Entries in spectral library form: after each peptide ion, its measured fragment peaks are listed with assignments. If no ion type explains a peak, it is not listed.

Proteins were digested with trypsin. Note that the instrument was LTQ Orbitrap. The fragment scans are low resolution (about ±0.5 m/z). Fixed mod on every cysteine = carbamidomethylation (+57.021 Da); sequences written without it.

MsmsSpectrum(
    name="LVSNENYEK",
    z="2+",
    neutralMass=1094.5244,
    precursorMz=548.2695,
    peaks=[(185.11,8,"a2+"),(213.24,14,"b2+"),(439.41,2,"y3+"),(442.36,3,"y7++"),(539.23,59,"prec-H2O++"),(796.36,4,"y6+"),(797.24,2,"y6+ isotope"),(866.37,2,"y7-NH3+"),(883.44,100,"y7+"),(884.46,30,"y7+ isotope"),(932.34,4,"b8-NH3+"),(949.64,2,"b8+")]
)
Certainty: firm, 99%

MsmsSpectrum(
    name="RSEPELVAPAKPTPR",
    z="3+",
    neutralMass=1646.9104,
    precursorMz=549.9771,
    peaks=[(373.22,12,"y3+ or b3+"),(383.82,68,"y7++"),(406.22,15,"b7++"),(419.33,32,"y8++"),(452.26,12,"b4-H2O+ or y4-H2O+"),(470.39,67,"y4+"),(471.44,13,"y4+ isotope"),(525.56,22,"y10++"),(598.64,14,"y5+"),(599.40,25,"b5+"),(638.72,27,"y12++ or b12++"),(669.61,13,"y6+"),(712.40,70,"b6+"),(713.38,18,"b6+ isotope"),(746.34,9,"y14++"),(766.54,100,"y7+"),(767.52,34,"y7+ isotope"),(811.57,46,"b7+"),(812.61,16,"b7+ isotope"),(837.53,23,"y8+"),(838.61,10,"y8+ isotope"),(882.48,66,"b8+"),(883.60,32,"b8+ isotope"),(1050.70,12,"b10+")]
)
Certainty: firm, 99%

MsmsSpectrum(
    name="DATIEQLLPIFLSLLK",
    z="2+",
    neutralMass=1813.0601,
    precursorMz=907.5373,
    peaks=[(460.28,4,"y4+"),(530.30,6,"b5+"),(658.32,5,"b6+"),(720.65,4,"y6+"),(753.44,5,"b7-H2O+"),(771.34,48,"b7+"),(772.34,13,"b7+ isotope"),(814.70,4,"y14++"),(866.47,25,"b8-H2O+"),(884.53,59,"b8+"),(885.61,12,"b8+ isotope"),(898.41,9,"prec-H2O++"),(899.48,11,"prec-NH3++"),(930.66,100,"y8+"),(931.78,25,"y8+ isotope"),(1043.64,55,"y9+"),(1044.72,19,"y9+ isotope"),(1094.56,5,"b10+"),(1156.85,9,"y10+"),(1413.82,13,"y12+"),(1414.94,6,"y12+ isotope"),(1667.81,8,"b15+"),(1668.88,4,"b15+ isotope")]
)
Certainty: firm, 99%